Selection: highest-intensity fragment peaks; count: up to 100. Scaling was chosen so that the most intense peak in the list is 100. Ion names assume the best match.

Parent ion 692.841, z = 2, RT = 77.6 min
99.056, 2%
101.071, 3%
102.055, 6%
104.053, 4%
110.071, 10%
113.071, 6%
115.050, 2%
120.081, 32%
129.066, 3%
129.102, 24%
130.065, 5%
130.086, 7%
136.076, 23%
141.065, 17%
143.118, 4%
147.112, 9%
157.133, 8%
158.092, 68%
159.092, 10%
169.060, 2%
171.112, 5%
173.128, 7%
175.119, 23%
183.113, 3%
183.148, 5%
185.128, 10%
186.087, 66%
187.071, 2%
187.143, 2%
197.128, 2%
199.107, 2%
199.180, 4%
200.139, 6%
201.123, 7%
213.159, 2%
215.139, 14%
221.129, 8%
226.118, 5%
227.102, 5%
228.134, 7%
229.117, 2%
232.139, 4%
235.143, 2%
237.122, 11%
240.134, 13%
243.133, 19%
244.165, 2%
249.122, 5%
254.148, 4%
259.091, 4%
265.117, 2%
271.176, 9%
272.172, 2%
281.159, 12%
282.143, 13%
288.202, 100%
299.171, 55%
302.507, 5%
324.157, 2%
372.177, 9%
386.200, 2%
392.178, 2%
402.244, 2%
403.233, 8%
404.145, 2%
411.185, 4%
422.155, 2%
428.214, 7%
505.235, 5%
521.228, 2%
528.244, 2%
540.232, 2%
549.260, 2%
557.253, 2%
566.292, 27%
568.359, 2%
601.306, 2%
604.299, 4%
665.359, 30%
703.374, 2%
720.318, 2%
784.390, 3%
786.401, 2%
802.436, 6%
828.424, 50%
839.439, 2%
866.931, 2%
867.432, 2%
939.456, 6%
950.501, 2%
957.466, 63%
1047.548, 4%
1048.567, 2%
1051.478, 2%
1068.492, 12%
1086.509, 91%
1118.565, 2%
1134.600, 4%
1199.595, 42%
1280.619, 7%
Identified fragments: y1 = 175.12; y2 = 288.20; y3 = 403.23; y4 = 566.29; y5 = 665.36; y6 = 828.42; y7 = 957.47; y8 = 1086.51; y9 = 1199.60; b2 = 186.09; b3 = 299.17; b4 = 428.21; b5 = 557.25; b6 = 720.32; y3-17 = 386.20; y4-17 = 549.26; y7-18 = 939.46; y8-18 = 1068.49; b2-17 = 169.06; b3-18 = 281.16; b3-17 = 282.14; b4-17 = 411.19; b5-17 = 540.23; a2 = 158.09; a3 = 271.18; internal AL-28 = 157.13; internal AL = 185.13; internal DL-28 = 201.12; internal LE-28 = 215.14; internal DL = 229.12; internal LE = 243.13; internal EE = 259.09; internal LEE = 372.18; internal EYV = 392.18; internal EEY-18 = 404.15; internal EEY = 422.16; imm(E) = 102.06; imm(Y) = 136.08
Peptide call: NALEEYVYDLR
Match probability: 0.99
Close rivals: none
Bond coverage: 9 of 10
Order not shown by the fragments: N1-A2

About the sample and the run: The biological material was derived from Nasonia vitripennis. The digestion used trypsin. Acquisition instrument: Q Exactive HF.